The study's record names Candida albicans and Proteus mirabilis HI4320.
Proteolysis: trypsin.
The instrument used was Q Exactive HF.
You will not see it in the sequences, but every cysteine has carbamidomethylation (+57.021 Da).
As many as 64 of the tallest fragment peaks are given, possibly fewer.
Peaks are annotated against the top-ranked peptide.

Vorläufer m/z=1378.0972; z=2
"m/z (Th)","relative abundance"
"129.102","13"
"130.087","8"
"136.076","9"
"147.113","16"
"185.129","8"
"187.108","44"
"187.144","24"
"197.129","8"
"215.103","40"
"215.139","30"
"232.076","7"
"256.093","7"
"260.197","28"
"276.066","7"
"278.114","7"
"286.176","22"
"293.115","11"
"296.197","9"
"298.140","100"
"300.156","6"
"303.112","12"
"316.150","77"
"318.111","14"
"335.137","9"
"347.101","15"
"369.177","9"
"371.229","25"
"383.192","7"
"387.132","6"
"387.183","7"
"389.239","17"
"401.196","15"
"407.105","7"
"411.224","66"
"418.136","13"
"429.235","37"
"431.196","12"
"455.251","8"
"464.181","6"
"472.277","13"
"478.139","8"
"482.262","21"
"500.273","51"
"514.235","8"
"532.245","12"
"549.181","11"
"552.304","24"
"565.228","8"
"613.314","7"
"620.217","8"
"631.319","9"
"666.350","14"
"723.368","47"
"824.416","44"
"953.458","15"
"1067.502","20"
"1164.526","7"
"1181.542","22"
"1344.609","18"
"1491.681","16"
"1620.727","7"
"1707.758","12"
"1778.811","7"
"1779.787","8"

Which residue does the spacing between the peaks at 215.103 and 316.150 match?
They sit 101.047 apart, and that matches threonine (T) (residue mass 101.048).

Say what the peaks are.
y1 147.113; y2 260.197; y3 389.239; y4 552.304; y5 666.350; y6 723.368; y7 824.416; y8 953.458; y9 1067.502; y10 1181.542; y11 1344.609; y12 1491.681; y13 1620.727; y14 1707.758; b2 215.103; b3 316.150; b4 429.235; b5 500.273; b6 631.319; y1-18 129.102; y1-17 130.087; y3-18 371.229; y10-17 1164.526; b3-18 298.140; b4-18 411.224; b5-18 482.262; a2 187.108; a5 472.277; int(LA) 185.129; int(TL-28) 187.144; int(TL-18) 197.129; int(TL) 215.139; int(CA) 232.076; int(DC) 276.066; int(YN) 278.114; int(TLA) 286.176; int(YE) 293.115; int(CAA) 303.112; int(AMD) 318.111; int(GNY) 335.137; int(DCA) 347.101; int(MDC) 407.105; int(LAMD) 431.196; int(GNYE) 464.181; int(AMDC) 478.139; Y immonium 136.076

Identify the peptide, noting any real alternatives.
DVTLAMDCAASEFYNNETGNYELK, confident, 99%

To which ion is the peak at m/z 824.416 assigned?
m/z 824.416 is due to y7, that is, the last 7 residues (TGNYELK), charge 1+.

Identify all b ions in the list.
b2, b3, b4, b5 and b6.

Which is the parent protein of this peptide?
Enolase (eno, B4EUF7, Proteus mirabilis), residues 240 to 263.